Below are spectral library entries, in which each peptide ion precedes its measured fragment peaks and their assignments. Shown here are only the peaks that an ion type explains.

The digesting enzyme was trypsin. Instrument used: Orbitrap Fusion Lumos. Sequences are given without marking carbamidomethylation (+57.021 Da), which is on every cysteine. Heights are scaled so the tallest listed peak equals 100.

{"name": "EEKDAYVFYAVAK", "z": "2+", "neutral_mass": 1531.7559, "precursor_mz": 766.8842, "data": [[102.05, 4, "a1"], [120.08, 9, "imm F"], [129.10, 100, "y1-H2O"], [130.09, 9, "y1-NH3"], [136.08, 30, "imm Y"], [147.11, 23, "y1"], [200.14, 6, "y2-H2O"], [218.15, 41, "y2"], [231.10, 11, "a2"], [235.11, 7, "internal AY"], [241.08, 4, "b2-H2O"], [244.13, 5, "internal KD"], [283.14, 3, "internal FY-CO"], [311.14, 6, "internal FY"], [317.22, 17, "y3"], [334.18, 6, "internal AYV"], [350.13, 10, "internal DAY"], [369.18, 6, "b3-H2O"], [382.18, 14, "internal FYA"], [388.25, 18, "y4"], [410.21, 8, "internal YVF"], [449.20, 10, "internal DAYV"], [481.24, 15, "internal AYVF"], [484.20, 27, "b4-H2O"], [502.22, 5, "b4"], [551.32, 13, "y5"], [555.24, 12, "b5-H2O"], [698.39, 27, "y6"], [718.31, 5, "b6-H2O"], [797.45, 24, "y7"], [835.38, 5, "b7"], [960.52, 23, "y8"], [964.44, 10, "b8-H2O"], [982.46, 11, "b8"], [1031.55, 23, "y9"], [1146.58, 28, "y10"], [1198.55, 4, "b10-H2O"], [1216.54, 3, "b10"], [1274.68, 20, "y11"]]}
How sure: 99%

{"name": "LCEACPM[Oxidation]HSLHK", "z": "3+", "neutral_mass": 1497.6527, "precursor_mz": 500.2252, "data": [[110.07, 26, "imm H"], [129.10, 27, "y1-H2O"], [130.09, 10, "y1-NH3"], [133.04, 44, "imm C(cam)"], [147.11, 24, "y1"], [246.13, 15, "a2"], [266.16, 14, "y2-H2O"], [274.12, 26, "b2"], [284.17, 19, "y2"], [343.11, 14, "internal CEA-H2O"], [361.12, 52, "internal CEA"], [484.29, 20, "y4"], [513.23, 11, "y8++"], [604.26, 11, "y10-H2O++"], [621.35, 23, "y5"], [693.30, 13, "y11++"], [719.33, 8, "internal PM[Oxidation]HSLH"], [801.44, 78, "y7-CH4SO"], [847.43, 14, "y7-H2O"], [865.43, 100, "y7"], [961.47, 22, "y8-CH4SO"], [1025.48, 9, "y8"], [1096.50, 24, "y9"], [1161.55, 16, "y10-CH4SO"], [1208.54, 18, "y10-NH3"], [1225.55, 19, "y10"], [1321.58, 32, "y11-CH4SO"]]}
How sure: 99%